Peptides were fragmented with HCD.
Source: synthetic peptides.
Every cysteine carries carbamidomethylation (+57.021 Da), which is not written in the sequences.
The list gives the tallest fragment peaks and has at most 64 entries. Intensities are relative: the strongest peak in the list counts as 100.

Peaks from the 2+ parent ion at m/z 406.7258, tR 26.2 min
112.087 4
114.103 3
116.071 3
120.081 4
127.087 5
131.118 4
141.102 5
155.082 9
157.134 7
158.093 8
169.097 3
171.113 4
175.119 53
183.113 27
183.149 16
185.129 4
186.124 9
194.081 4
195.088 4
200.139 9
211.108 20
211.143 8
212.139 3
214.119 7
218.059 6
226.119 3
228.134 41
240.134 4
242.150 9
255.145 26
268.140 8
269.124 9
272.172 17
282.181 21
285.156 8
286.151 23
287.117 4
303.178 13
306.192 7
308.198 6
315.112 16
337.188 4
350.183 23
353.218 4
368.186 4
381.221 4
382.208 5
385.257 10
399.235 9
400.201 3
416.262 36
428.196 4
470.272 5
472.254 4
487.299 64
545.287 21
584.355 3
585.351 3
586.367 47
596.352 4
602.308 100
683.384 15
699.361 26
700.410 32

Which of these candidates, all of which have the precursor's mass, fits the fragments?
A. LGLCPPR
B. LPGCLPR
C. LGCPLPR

Which one? B, LPGCLPR.

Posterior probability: 99%
Fragment ions: 112.09 is Imm-R-NH3; 158.09 is y1-NH3; 175.12 is y1; 183.15 is a2; 211.14 is b2; 255.15 is y2-NH3; 272.17 is y2; 315.11 is internal PGC; 350.18 is y6²⁺; 385.26 is y3; 400.20 is a4; 428.20 is b4; 545.29 is y4; 602.31 is y5; 699.36 is y6
Likely co-fragmented peptide: LNVALQR (2+), giving 228.13 is b2; 303.18 is y2; 416.26 is y3; 487.30 is y4; 586.37 is y5; 700.41 is y6